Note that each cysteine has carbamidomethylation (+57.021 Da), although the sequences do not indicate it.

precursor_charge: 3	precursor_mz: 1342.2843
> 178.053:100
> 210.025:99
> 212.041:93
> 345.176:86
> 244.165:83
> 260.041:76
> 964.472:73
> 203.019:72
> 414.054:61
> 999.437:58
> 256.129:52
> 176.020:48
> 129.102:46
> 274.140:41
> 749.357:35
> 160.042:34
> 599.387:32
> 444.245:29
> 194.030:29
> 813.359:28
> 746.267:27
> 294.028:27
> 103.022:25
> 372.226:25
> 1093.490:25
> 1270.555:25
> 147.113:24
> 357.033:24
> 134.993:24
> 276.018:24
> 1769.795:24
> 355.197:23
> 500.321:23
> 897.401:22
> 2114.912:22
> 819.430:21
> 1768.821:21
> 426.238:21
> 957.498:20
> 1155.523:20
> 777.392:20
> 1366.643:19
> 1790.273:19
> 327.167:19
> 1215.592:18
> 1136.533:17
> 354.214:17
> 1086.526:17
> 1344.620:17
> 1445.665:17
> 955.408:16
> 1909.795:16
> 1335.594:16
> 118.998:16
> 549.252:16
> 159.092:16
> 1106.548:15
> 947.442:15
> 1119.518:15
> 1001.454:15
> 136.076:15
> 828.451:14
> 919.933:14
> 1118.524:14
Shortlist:
- SSVAVTN[+0.9840]GGVEHDLDQIDYIDSCTTEEEENDVKQPK via the M+2 peak (prob. 70%)
- SSVAVTNGGVEHDLDQ[+0.9840]IDYIDSCTTEEEENDVKQPK via the M+2 peak (prob. 10%)
- SSVAVTNGGVEHDLDQIDYIDSCTTEEEENDVKQPK via the M+3 peak (prob. 10%)
Either deamidation, or the instrument picked a heavier isotope.
Protein's organism: Mus musculus
Neutral mass: 4023.831 Da (M+2 peak)
Explained peaks for the first candidate: 129.102: y1-H2O, 136.076: imm. Y, 147.113: y1, 244.165: y2, 256.129: b3-H2O, 274.140: b3, 327.167: b4-H2O, 345.176: b4, 354.214: y3-H2O, 355.197: y3-NH3, 372.226: y3, 426.238: b5-H2O, 444.245: b5, 500.321: y4, 599.387: y5, 828.451: y7, 897.401: y15++, 919.933: b18++, 957.498: y8, 1001.454: b19++, 1086.526: y9, 1215.592: y10, 1335.594: prec-H2O+++, 1344.620: y11, 1445.665: y12, 1790.273: y31++

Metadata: Sample from Mus musculus. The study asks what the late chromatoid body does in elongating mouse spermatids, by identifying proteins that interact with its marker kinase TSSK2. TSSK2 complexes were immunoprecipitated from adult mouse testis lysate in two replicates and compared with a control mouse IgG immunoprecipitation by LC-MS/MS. Recorded for this sample: strain: C57BL/6; material: testis lysate; treatment: anti-TSSK2 immunoprecipitation; extract: co-immunoprecipitation on Protein G beads. Proteolysis: trypsin. MS2 spectra: HCD, acquired on Q Exactive HF.